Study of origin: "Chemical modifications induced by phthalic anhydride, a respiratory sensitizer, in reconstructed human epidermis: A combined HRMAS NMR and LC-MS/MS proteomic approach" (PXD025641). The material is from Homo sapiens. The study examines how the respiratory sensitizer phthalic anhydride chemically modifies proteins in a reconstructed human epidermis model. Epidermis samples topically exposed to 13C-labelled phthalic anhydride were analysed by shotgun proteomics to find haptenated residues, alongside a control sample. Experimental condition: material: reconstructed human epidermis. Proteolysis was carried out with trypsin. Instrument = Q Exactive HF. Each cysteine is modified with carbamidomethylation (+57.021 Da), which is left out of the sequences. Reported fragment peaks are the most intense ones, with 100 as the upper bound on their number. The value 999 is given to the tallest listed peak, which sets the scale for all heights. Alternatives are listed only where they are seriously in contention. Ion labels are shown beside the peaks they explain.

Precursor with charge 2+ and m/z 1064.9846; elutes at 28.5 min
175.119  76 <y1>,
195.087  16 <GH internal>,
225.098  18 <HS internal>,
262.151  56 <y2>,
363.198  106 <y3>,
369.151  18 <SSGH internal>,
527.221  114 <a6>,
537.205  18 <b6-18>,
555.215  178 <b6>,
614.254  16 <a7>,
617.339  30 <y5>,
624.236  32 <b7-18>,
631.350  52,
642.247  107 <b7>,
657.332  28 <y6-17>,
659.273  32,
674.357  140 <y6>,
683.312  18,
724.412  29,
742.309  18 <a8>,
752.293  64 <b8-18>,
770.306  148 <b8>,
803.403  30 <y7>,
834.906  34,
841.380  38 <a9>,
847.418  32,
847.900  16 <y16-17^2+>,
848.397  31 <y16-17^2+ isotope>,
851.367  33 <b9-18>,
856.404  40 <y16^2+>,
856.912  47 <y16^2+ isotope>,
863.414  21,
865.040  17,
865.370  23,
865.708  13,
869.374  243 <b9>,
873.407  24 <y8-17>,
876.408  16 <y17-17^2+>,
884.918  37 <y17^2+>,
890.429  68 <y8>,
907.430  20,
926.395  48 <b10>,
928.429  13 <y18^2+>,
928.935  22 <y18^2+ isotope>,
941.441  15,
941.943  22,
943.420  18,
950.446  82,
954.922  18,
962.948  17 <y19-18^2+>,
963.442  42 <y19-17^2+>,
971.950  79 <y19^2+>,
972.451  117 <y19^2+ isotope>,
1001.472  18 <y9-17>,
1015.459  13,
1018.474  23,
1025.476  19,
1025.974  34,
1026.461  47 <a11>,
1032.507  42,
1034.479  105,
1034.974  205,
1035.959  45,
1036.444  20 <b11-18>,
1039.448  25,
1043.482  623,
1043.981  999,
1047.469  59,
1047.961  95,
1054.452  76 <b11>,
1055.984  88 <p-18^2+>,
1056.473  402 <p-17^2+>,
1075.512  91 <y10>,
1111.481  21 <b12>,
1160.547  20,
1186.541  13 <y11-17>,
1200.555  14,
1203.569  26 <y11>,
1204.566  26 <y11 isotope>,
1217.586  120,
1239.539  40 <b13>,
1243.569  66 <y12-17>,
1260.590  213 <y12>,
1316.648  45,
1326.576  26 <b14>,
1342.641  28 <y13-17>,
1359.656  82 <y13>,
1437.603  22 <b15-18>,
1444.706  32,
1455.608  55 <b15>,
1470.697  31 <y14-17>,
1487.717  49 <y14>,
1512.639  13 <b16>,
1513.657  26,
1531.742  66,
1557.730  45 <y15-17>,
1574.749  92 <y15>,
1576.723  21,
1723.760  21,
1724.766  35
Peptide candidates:
  ADSSGHSQVGQGQSEGPR(+0.98)TSR [90%]
Modified residues: citrullination on R18
Monoisotopic mass: 2127.9530 Da
Error: +0.8 ppm
Intensity explained: 54%
Backbone bonds with an ion: 18 of 20
From protein: Filaggrin (FLG, P20930)
Taxon: Homo sapiens